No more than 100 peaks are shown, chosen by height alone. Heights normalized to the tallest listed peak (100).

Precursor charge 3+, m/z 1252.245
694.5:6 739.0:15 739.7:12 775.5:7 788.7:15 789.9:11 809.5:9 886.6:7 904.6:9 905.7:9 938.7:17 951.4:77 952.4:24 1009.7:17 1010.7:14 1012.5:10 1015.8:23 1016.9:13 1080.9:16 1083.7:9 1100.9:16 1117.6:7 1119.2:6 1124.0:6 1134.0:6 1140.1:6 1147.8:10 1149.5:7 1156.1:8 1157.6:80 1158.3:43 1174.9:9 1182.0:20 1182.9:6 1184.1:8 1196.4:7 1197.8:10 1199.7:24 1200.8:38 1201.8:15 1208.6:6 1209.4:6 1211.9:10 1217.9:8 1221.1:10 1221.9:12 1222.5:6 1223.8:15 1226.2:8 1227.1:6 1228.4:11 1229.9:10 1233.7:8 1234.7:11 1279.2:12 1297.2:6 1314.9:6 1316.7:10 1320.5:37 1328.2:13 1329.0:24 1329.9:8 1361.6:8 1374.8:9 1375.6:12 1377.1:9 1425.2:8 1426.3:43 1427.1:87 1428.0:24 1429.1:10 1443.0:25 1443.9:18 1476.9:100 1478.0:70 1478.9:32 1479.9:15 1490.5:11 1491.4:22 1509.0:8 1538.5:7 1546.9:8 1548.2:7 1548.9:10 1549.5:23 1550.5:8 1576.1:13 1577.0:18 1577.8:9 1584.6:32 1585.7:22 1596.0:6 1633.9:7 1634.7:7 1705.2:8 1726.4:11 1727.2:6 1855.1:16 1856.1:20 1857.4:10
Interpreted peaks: 1476.9 [y13] | 951.4 [y17^2] | 1478.0 [y13 iso1] | 1426.3 [y26^2] | 1443.0 [b14] | 1199.7 [b12] | 1015.8 [y18^2] | 1856.1 [b18 iso1] | 1443.9 [b14 iso1] | 1009.7 [y9] | 938.7 [y8] | 1855.1 [b18] | 1100.9 [b11] | 788.7 [y14^2] | 1010.7 [y9 iso1] | 1328.2 [y24^2] | 1576.1 [y14] | 1726.4 [y32^2] | 1221.1 [y22^2] | 904.6 [b9] | 809.5 [y7] | 1233.7 [y11-17] | 1705.2 [y15] | 775.5 [b8] | 886.6 [b9-18] | 1596.0 [b30^2] | 1314.9 [b13] | 694.5 [y6]
Best candidate: ESSSVVADEPVVDQPDAEPVEVPEQLAEDETTSEK (prob. 99%)
Chemical formula: C157H248N38O68; Intensity explained: 37%; Bonds covered: 17 of 34; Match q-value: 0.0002; Protein: Uncharacterized protein (SELMODRAFT_443333, D8S0I6); Taxon: Selaginella moellendorffii; Precursor neutral mass: 3753.713 Da

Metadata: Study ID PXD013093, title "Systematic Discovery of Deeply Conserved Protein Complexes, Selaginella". In terms of species, the sample is from Selaginella moellendorffii. Sample details: run type: fraction series; material: green tissue; extract: native protein extract, size exclusion chromatography; fraction: SEC fraction 03. Protease used: trypsin. Instrument of acquisition: Orbitrap Fusion Lumos. Fragments were measured at unit resolution, so match them within 0.5 m/z.